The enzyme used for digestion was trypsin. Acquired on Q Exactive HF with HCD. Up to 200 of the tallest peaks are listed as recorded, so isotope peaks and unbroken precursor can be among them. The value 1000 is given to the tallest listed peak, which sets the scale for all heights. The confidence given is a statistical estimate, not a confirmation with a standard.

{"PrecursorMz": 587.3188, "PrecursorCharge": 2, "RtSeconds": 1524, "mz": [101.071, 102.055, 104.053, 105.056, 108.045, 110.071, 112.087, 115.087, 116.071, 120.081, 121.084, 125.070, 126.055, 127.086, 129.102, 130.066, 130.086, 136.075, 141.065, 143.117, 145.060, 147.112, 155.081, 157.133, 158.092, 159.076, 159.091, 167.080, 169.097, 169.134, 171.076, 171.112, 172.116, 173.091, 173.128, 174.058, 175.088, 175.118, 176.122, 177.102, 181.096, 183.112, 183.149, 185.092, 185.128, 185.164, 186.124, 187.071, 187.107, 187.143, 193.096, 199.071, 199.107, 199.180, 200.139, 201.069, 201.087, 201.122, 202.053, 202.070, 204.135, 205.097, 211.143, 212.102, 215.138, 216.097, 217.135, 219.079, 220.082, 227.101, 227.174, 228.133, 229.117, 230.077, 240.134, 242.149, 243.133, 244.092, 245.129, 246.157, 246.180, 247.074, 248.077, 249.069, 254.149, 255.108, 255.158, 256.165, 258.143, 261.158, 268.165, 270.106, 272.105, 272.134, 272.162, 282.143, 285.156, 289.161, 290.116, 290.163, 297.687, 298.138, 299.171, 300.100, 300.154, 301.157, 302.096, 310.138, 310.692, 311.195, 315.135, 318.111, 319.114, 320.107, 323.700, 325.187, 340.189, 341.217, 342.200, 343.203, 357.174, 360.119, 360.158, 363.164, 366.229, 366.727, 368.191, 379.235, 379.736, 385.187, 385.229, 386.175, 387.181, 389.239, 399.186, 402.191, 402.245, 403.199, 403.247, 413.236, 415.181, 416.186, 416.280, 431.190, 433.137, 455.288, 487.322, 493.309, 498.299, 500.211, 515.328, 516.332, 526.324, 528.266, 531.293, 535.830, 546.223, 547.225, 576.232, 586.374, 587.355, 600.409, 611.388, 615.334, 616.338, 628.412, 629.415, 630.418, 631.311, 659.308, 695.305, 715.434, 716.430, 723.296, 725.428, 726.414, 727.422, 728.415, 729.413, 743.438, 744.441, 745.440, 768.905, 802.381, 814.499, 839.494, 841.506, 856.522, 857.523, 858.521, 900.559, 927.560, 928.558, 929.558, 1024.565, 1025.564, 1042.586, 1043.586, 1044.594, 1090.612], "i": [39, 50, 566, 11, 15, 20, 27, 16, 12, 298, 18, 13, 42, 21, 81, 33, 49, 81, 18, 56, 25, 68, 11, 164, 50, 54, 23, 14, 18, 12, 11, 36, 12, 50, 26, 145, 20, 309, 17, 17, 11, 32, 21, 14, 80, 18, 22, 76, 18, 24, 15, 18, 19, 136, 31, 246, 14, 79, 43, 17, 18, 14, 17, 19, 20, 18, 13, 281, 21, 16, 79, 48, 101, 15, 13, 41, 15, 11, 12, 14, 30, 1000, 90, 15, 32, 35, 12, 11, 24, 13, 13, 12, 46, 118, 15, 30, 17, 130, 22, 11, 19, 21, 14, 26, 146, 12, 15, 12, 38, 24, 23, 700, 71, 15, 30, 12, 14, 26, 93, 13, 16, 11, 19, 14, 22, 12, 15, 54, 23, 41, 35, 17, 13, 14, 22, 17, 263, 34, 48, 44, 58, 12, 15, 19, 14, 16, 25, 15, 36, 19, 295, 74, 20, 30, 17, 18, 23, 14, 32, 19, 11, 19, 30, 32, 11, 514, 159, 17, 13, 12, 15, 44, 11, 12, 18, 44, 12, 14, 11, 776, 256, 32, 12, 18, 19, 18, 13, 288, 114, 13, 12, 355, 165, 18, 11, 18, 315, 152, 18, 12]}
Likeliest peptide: MDALDLLLNR
Confidence in the match: 99%
Modified residues: none; Formula: C50H88N14O16S; Share of listed intensity explained: 72%; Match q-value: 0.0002; Neutral mass: 1172.623 Da; Order taken from the database: none
Interpreted peaks: 175.118 y1; 289.161 y2; 402.245 y3; 515.328 y4; 628.412 y5; 743.438 y6; 856.522 y7; 927.560 y8; 1042.586 y9; 247.074 b2; 318.111 b3; 431.190 b4; 546.223 b5; 659.308 b6; 158.092 y1-NH3; 272.134 y2-NH3; 498.299 y4-NH3; 611.388 y5-NH3; 725.428 y6-H2O; 726.414 y6-NH3; 839.494 y7-NH3; 1025.564 y9-NH3; 300.100 b3-H2O; 219.079 a2; 290.116 a3; 403.199 a4; 631.311 a6; 157.133 AL-CO internal; 159.076 DA-CO internal; 185.128 AL internal; 187.071 DA internal; 199.180 LL-CO internal; 200.139 LN-CO internal; 201.122 LD-CO internal; 227.174 LL internal; 228.133 LN internal; 229.117 LD internal; 300.154 DAL internal; 341.217 LLN internal; 342.200 LDL internal; 413.236 ALDL internal; 415.181 DALD internal; 455.288 LDLL internal; 104.053 imm M; 112.087 imm R-NH3; 105.056 imm M M+1; 176.122 y1 M+1; 220.082 a2 M+1; 248.077 b2 M+1; 290.163 y2 M+1; 301.157 DAL internal M+1; 319.114 b3 M+1; 343.203 LDL internal M+1; 403.247 y3 M+1; 416.186 DALD internal M+1; 516.332 y4 M+1; 547.225 b5 M+1; 629.415 y5 M+1; 630.418 y5 M+2; 727.422 y6-NH3 M+1; 744.441 y6 M+1; 745.440 y6 M+2; 857.523 y7 M+1; 858.521 y7 M+2; 928.558 y8 M+1; 929.558 y8 M+2; 1043.586 y9 M+1; 1044.594 y9 M+2